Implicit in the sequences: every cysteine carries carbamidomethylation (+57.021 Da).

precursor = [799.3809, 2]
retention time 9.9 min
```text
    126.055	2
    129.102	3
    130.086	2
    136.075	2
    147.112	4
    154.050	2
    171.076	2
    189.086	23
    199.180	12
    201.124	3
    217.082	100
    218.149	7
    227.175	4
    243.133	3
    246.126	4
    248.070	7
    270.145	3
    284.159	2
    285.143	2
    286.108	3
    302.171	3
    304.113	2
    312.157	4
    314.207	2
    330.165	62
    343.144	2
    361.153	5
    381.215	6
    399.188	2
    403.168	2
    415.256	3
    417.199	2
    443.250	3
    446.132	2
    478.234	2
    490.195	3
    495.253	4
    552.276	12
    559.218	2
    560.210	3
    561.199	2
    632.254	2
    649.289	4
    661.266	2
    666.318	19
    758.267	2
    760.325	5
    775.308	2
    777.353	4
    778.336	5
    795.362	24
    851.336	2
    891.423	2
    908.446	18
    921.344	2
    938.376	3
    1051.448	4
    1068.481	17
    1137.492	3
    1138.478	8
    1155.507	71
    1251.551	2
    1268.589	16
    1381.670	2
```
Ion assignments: 147.112 is y1 +K | 218.149 is y2 +A | 381.215 is y3 +Y | 495.253 is y4 +N | 552.276 is y5 +G | 666.318 is y6 +N | 795.362 is y7 +E | 908.446 is y8 +I | 1068.481 is y9 +C | 1155.507 is y10 +S | 1268.589 is y11 +I | 1381.670 is y12 +L | 217.082 is b2 +SE | 330.165 is b3 +L | 443.250 is b4 +I | 129.102 is y1-H2O | 130.086 is y1-NH3 | 201.124 is y2-NH3 | 478.234 is y4-NH3 | 649.289 is y6-NH3 | 777.353 is y7-H2O | 778.336 is y7-NH3 | 891.423 is y8-NH3 | 1051.448 is y9-NH3 | 1137.492 is y10-H2O | 1138.478 is y10-NH3 | 312.157 is b3-H2O | 189.086 is a2 | 302.171 is a3 | 415.256 is a4 | 199.180 is internal LI-CO | 227.175 is internal LI | 243.133 is internal EL | 248.070 is internal SC | 314.207 is internal LIS | 343.144 is internal ISC-H2O | 361.153 is internal ISC | 490.195 is internal SCIE | 136.075 is imm. Y
Sequences that fit:
* SELISCIENGNYAK, probability 0.99
PTMs: only the fixed ones; Elemental formula: C67H108N18O25S; Theoretical neutral mass: 1596.7454 Da; Error: +1.2 ppm; Share of listed intensity explained: 90%; Bonds covered: 12 of 13; Precursor neutral mass: 1596.747 Da; Stretches of unproven order: S1-E2

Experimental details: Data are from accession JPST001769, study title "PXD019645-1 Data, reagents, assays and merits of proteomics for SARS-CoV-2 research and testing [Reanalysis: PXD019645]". Proteins were proteolysed with trypsin. Spectra from Orbitrap Fusion Lumos.